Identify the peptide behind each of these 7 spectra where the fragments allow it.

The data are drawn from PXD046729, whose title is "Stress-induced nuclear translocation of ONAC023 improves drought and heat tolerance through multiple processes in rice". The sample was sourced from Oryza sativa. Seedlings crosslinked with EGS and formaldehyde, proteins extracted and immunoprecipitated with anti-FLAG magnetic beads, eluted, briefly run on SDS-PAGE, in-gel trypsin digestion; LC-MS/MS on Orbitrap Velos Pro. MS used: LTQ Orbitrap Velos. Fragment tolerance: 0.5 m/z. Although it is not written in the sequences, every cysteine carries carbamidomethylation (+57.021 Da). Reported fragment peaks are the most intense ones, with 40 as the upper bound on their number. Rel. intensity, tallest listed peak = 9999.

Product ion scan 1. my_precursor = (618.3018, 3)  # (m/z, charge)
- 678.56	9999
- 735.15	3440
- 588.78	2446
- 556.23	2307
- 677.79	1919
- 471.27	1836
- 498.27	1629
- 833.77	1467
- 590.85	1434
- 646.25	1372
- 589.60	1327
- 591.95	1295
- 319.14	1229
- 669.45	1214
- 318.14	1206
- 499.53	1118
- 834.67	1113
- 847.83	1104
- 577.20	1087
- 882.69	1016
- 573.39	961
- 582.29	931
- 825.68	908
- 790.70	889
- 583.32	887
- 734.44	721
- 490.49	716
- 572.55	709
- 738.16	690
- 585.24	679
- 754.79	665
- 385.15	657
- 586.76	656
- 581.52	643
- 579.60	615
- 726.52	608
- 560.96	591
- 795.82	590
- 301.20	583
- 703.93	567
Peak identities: none
Candidate: none found

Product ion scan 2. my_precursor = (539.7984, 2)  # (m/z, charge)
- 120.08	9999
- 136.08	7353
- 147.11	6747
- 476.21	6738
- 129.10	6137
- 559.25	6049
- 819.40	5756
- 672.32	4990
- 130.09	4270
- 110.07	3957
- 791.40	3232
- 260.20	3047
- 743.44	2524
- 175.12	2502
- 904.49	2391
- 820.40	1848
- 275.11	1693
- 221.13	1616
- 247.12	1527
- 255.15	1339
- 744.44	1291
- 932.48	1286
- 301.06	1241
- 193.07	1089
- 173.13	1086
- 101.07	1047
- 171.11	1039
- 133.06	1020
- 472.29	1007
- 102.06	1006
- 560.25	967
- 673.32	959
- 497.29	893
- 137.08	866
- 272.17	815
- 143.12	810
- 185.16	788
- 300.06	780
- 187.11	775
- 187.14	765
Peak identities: 129.10 is y1-H2O, 147.11 is y1, 260.20 is y2, 472.29 is y4, 559.25 is y5, 560.25 is y5 isotope, 672.32 is y6, 673.32 is y6 isotope, 819.40 is y7, 820.40 is y7 isotope
Candidate: EEM[Oxidation]ISIVLK at M+1 (prob. 0.99)
PTMs: oxidation on M3
Calculated monoisotopic mass: 1076.5787 Da
Cleavages seen: 6 of 8
Stretches of unproven order: I6-V7

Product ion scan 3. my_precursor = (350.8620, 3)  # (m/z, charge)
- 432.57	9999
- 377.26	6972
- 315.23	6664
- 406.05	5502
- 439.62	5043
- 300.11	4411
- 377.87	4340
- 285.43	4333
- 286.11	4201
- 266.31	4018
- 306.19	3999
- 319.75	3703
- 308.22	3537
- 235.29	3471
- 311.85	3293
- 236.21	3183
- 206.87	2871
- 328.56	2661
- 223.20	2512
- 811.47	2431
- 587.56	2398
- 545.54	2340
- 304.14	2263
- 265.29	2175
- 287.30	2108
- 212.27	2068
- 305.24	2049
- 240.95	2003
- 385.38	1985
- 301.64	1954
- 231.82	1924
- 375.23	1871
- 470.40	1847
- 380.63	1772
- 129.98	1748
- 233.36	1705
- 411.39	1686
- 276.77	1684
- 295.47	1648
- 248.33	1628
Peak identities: 235.29 is b2, 304.14 is y2, 306.19 is b3, 328.56 is y5-H2O++, 377.26 is b4, 432.57 is y3, 545.54 is y4
Candidate: M[Oxidation]SAAKIKER at M+1 (prob. 0.98)
PTMs: oxidation on M1
Calculated monoisotopic mass: 1048.5699 Da
Cleavages seen: 6 of 8
Stretches of unproven order: M1-S2, E8-R9

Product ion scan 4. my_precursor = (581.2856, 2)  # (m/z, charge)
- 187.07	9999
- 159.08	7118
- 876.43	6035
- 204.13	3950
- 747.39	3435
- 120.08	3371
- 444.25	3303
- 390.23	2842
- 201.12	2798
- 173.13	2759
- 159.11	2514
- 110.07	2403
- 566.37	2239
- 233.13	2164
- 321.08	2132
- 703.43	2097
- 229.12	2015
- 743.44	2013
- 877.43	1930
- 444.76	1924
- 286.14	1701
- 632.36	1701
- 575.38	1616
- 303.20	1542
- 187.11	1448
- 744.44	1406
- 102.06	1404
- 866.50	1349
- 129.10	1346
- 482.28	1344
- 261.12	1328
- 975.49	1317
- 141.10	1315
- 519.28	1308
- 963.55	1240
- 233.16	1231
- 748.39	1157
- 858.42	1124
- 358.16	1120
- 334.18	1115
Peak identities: 286.14 is y2-NH3, 303.20 is y2, 390.23 is y3, 519.28 is y4, 747.39 is y6, 748.39 is y6 isotope, 858.42 is b7, 876.43 is y7, 877.43 is y7 isotope
Candidate: NK[Acetyl]EEVESQR at M+1 (prob. 0.60); alternatively [Acetyl]-NKEEVESQR at M+1 (prob. 0.25)

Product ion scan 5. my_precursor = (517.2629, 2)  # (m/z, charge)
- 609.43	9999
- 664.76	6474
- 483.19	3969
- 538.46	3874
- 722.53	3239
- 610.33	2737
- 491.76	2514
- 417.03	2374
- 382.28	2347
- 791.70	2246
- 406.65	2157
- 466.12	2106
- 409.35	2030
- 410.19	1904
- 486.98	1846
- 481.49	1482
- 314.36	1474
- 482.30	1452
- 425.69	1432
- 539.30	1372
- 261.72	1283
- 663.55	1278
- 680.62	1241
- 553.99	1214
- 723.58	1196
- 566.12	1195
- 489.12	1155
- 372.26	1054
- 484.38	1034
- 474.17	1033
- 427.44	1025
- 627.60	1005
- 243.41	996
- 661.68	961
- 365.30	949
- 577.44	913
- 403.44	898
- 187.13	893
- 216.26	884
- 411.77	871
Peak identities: 261.72 is y4++, 609.43 is y5, 610.33 is y5 isotope, 680.62 is b6, 722.53 is y6, 723.58 is y6 isotope
Candidate: T[Phospho]KLSGLYK[Acetyl] at M+2 (prob. 0.80); alternatively TKLS[Phospho]GLYK[Acetyl] at M+2 (prob. 0.05); alternatively T[Phospho]K[Acetyl]LSGLYK at M+2 (prob. 0.05)

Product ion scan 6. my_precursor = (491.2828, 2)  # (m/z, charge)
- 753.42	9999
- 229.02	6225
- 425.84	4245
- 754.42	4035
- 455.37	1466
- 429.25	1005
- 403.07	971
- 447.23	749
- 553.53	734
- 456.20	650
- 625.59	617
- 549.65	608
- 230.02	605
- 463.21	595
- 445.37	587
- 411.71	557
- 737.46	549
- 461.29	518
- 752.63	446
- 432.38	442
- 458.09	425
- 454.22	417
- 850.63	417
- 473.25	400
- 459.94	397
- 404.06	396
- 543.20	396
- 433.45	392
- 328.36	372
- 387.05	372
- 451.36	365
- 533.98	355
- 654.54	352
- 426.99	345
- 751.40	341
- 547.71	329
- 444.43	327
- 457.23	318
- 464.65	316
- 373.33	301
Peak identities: 328.36 is a3, 455.37 is y3 or b4, 753.42 is y6, 754.42 is y6 isotope
Candidate: VQKVAEHK[Acetyl] at M+1 (prob. 0.80); alternatively VQ[Deamidated]KVAEHK[Acetyl] (prob. 0.10)

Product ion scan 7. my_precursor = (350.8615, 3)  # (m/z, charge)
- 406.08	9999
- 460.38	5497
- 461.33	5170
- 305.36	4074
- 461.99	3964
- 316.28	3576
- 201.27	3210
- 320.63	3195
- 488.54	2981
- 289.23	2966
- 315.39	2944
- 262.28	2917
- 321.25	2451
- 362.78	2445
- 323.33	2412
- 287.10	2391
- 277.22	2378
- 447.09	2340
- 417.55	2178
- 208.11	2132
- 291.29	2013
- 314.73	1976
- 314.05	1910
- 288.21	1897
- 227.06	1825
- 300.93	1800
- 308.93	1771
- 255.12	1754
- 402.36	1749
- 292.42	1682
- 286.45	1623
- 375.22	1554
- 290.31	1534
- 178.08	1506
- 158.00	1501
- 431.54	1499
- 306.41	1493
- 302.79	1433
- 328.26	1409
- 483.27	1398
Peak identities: none
Candidate: QWFK[Acetyl]RNK at M+2 (prob. 0.55); alternatively QWFKRNK[Acetyl] at M+2 (prob. 0.15); alternatively QWFK[Acetyl]RN[Deamidated]K at M+1 (prob. 0.05)